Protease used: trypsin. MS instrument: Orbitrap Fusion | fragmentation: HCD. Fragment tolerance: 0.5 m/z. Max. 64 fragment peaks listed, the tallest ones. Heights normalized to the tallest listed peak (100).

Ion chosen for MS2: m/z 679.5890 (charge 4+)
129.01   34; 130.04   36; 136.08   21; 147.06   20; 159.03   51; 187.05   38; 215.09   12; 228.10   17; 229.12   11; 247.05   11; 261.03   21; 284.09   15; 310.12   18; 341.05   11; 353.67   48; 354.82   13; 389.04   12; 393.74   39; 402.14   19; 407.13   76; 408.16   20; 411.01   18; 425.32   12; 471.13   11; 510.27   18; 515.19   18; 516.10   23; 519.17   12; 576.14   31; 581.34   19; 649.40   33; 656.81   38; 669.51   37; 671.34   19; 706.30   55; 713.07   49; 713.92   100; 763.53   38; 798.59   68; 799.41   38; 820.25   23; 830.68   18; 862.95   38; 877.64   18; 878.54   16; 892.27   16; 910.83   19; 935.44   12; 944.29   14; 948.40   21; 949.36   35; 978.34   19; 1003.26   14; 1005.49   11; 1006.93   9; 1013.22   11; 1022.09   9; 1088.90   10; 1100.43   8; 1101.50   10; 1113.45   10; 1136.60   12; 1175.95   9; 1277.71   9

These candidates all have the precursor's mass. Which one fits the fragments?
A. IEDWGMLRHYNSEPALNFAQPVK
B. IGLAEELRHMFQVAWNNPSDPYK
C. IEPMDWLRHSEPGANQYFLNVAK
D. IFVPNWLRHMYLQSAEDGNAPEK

B - IGLAEELRHMFQVAWNNPSDPYK.

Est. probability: 99%
Fragment matches: 129.01 y1-H2O; 136.08 Y immonium; 147.06 y1; 159.03 W immonium; 284.09 b3; 310.12 y2; 353.67 y6++; 407.13 y3; 408.16 y3 M+1; 510.27 b9++; 576.14 b10++; 649.40 b11++; 706.30 y6; 713.07 b12++; 798.59 b14++; 820.25 y7; 948.40 b16++; 1005.49 b17++